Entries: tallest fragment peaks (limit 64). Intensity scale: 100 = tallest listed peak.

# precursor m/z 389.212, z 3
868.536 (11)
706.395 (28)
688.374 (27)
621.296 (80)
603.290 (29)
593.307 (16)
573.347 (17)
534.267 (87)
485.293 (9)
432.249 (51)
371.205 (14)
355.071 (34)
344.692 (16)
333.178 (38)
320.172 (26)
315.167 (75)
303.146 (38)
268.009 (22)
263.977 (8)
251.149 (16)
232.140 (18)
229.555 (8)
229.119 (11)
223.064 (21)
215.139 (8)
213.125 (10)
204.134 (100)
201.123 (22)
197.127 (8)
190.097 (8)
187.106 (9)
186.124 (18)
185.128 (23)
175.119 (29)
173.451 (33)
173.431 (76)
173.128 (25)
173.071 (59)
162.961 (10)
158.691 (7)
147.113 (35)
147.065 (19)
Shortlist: {"YRVDSLVEGK": 0.99}
Mods: none
Formula: C51H84N14O17
Monoisotopic mass: 1164.6139 Da
Matched intensity: 56%
Bond coverage: 7 of 9
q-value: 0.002
Precursor neutral mass: 1164.614 Da
Order not fixed by the main ion series: Y1-R2, V3-D4
Peak labels: 147.113 (y1); 204.134 (y2); 333.178 (y3); 432.249 (y4); 320.172 (b2); 534.267 (b4); 621.296 (b5); 186.124 (y2-H2O); 187.106 (y2-NH3); 315.167 (y3-H2O); 303.146 (b2-NH3); 603.290 (b5-H2O); 593.307 (a5); 173.128 (internal SL-CO); 201.123 (internal SL); 229.119 (internal VE); 371.205 (internal RVD)

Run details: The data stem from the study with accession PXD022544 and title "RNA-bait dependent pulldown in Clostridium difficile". This sample is of Clostridioides difficile 630 origin. Conditions of this sample: strain: 630; material: cell lysate; extract: RNA-bait pull-down eluate (streptavidin beads). Peptides were produced with trypsin as the protease. Tandem mass spectra were obtained on Orbitrap Fusion by means of HCD fragmentation.